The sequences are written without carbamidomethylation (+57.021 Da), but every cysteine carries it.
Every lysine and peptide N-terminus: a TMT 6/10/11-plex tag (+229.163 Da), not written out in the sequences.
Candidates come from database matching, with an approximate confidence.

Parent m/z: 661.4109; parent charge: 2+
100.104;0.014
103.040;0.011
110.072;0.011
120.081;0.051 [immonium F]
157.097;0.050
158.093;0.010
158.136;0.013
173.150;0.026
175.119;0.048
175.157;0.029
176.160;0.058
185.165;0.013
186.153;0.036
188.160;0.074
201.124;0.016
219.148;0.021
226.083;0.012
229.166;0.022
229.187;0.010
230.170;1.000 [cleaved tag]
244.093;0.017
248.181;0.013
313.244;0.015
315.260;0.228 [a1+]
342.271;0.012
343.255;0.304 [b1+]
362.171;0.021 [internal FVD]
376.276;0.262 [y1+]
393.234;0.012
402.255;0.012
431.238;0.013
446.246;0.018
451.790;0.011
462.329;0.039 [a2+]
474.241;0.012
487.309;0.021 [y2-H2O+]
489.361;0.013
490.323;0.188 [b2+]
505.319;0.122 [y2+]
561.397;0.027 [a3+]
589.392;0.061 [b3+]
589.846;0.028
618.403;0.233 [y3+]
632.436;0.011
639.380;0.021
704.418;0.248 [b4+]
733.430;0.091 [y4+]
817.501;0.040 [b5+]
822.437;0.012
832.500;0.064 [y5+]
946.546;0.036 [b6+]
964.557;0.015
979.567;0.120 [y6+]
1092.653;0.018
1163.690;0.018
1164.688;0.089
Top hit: IFVDIEK
Confidence: near certain
Could also be: none
Modifications: only the fixed ones; Chemical formula: C57[13C]8H106N10[15N]2O16; Calculated mass: 1320.8059 Da; Intensity explained: 79%; Cleavages seen: 6 of 6; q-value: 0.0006; From protein: Glycogen phosphorylase, liver form (Pygl, Q9ET01); Protein positions: 353-359; Species: Mus musculus; Order not fixed by the main ion series: none

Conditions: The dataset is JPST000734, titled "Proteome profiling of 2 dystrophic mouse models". Material from Mus musculus was analysed. The sample: strain: C57BL/6 background; material: tibialis anterior muscle; health: mixed: healthy and Duchenne muscular dystrophy models; multiplexed genotypes: wild type, mdx, mdx52 (3 mice each); fraction: IEF fraction 48. Digest: trypsin. Run on Q Exactive, fragmented with HCD.